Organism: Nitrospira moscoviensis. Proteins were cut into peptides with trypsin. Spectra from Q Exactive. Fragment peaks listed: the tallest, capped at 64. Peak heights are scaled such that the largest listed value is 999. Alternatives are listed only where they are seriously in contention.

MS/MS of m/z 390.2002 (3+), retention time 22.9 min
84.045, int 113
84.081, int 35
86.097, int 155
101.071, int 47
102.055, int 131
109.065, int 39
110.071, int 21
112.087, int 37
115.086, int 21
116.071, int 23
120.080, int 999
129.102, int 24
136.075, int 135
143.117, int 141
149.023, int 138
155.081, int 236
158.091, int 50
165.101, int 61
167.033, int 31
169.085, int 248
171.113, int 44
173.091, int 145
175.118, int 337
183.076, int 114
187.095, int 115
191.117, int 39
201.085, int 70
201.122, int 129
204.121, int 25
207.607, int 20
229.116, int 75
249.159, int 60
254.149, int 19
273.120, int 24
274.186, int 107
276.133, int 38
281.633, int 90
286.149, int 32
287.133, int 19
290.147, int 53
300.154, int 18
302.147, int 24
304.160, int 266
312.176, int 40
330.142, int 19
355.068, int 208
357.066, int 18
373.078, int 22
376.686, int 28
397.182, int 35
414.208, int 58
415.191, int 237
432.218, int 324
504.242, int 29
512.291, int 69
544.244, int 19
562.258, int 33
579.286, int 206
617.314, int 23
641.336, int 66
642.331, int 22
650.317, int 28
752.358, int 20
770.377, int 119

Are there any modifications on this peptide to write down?
No modification to report.

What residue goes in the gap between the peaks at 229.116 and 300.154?
Peak-to-peak difference 71.038; matches alanine (A), residue mass 71.037.

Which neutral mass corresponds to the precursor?
With 1.00728 as the proton mass, (m/z − 1.00728) × 3 = 1167.579 Da.

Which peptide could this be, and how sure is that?
VEAVEESLHR
Probability correct: 99%

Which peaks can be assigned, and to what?
175.118,y1
86.097,immonium L/I
102.055,immonium E
201.122,a2
770.377,y6
84.045,immonium E-H2O
229.116,b2
512.291,y4
641.336,y5
158.091,y1-NH3
312.176,y2
112.087,immonium R-NH3
376.686,y6-H2O++
110.071,immonium H
752.358,y6-H2O
300.154,b3

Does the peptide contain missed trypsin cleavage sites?
The peptide contains none.